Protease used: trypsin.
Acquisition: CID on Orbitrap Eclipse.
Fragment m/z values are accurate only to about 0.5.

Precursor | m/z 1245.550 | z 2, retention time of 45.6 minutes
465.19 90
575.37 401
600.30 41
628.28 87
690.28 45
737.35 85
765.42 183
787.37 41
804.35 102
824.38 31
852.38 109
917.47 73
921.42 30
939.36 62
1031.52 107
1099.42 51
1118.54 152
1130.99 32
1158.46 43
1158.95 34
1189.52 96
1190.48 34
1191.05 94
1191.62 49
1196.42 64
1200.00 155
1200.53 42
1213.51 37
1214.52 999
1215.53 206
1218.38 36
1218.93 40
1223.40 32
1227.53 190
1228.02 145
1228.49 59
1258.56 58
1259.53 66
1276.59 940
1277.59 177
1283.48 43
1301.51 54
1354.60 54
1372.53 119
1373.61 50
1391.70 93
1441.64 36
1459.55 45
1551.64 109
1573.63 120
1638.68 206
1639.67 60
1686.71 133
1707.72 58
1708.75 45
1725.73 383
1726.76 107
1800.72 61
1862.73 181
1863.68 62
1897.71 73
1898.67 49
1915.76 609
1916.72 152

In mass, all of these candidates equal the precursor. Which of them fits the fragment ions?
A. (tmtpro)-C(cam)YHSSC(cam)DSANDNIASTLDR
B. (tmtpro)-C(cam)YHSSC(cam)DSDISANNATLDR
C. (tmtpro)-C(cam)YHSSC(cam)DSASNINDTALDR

Option C. b and y ions matched in the spectrum: 18 for A, 18 for B and 29 for C.

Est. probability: 99%
Peak assignments:
mz,ion
575.37,y5
690.28,y6 +D
804.35,y7 +N
917.47,y8 +I
1031.52,y9 +N
1118.54,y10 +S
1189.52,y11 +A
1276.59,y12 +S
1391.70,y13 +D
1551.64,y14 +C(cam)
1638.68,y15 +S
1725.73,y16 +S
1862.73,y17 +H
465.19,b1 +(tmtpro)-C(cam)
628.28,b2 +Y
765.42,b3 +H
852.38,b4 +S
939.36,b5 +S
1099.42,b6 +C(cam)
1214.52,b7 +D
1301.51,b8 +S
1372.53,b9 +A
1459.55,b10 +S
1573.63,b11 +N
1686.71,b12 +I
1800.72,b13 +N
1915.76,b14 +D
1158.46,b18 2+
787.37,y7-NH3
1258.56,y12-H2O
1259.53,y12-NH3
1707.72,y16-H2O
921.42,b5-H2O
1196.42,b7-H2O
1283.48,b8-H2O
1354.60,b9-H2O
1441.64,b10-H2O
1897.71,b14-H2O
600.30,a2
737.35,a3
824.38,a4
1190.48,y11 isotope
1215.53,b7 isotope
1277.59,y12 isotope
1639.67,y15 isotope
1726.76,y16 isotope
1863.68,y17 isotope
1916.72,b14 isotope